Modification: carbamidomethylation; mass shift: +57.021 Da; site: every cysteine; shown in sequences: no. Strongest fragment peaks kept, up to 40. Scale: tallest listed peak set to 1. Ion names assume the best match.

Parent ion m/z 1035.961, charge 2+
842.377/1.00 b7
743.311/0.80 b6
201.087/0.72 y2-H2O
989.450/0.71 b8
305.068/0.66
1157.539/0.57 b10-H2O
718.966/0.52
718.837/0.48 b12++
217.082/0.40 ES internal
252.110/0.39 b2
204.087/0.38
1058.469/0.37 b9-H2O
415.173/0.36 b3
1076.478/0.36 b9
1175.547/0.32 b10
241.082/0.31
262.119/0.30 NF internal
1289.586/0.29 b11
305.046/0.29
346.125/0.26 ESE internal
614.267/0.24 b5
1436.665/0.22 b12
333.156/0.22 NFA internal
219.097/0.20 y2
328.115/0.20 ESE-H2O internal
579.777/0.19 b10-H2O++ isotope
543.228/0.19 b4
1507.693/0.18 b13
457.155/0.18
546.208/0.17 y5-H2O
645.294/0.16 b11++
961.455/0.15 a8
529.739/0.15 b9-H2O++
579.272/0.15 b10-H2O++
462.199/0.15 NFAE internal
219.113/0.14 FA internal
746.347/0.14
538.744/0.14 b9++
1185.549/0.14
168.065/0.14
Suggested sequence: NHYQAEVFSVNFAESEEA
Certainty: 0.99
Formula: C91H127N23O33; Intensity explained: 79%; Backbone bonds with an ion: 13 of 17; Measured neutral mass: 2069.907 Da

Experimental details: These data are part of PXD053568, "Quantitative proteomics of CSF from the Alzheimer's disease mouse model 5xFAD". The biological material was derived from Mus musculus. Conditions of this sample: material: cerebrospinal fluid. The peptides come from proteins digested with trypsin. MS2 spectra: HCD, acquired on Q Exactive HF.